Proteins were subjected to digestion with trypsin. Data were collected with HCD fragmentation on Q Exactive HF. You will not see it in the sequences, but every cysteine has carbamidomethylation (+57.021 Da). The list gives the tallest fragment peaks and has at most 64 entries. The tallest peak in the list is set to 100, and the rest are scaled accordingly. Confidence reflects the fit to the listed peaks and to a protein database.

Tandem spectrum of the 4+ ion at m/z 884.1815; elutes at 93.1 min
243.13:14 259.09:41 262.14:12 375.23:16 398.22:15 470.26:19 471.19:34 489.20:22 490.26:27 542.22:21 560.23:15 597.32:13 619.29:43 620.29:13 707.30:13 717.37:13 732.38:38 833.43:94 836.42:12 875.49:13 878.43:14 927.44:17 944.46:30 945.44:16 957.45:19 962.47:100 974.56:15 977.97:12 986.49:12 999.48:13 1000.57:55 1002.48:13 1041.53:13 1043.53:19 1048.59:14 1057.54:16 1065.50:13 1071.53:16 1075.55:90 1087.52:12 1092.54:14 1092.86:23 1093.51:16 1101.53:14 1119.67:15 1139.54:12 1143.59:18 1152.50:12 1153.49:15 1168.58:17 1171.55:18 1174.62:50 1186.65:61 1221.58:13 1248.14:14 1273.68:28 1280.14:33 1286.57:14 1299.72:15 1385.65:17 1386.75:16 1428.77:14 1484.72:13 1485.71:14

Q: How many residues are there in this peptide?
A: The peptide has 29 residues.

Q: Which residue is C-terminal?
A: Lysine, written K.

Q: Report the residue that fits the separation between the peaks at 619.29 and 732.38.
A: Observed difference: 113.09. Matching residue: leucine or isoleucine (L/I). Residue mass: 113.08.

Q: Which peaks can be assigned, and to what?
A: 243.13 is int. EI; 259.09 is b2; 262.14 is y2; 375.23 is y3; 398.22 is int. FLH; 489.20 is b4-H2O; 490.26 is y4; 560.23 is b5-H2O; 619.29 is y5; 707.30 is b6-H2O; 732.38 is y6; 833.43 is y7; 944.46 is y8-H2O; 945.44 is y8-NH3; 957.45 is b8-H2O; 962.47 is y8; 1043.53 is y26+++; 1057.54 is y9-H2O; 1075.55 is y9; 1092.54 is y27+++; 1171.55 is b19-H2O++; 1174.62 is y10; 1221.58 is b20-NH3++; 1273.68 is y11; 1280.14 is y21++

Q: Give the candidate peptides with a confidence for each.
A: EEFTAFLHPEEFEHM(+15.99)KEIVVLETLEDIDK, probability 0.99

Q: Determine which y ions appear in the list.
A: y2, y3, y4, y5, y6, y7, y8, y9, y10, y11, y21, y26 and y27.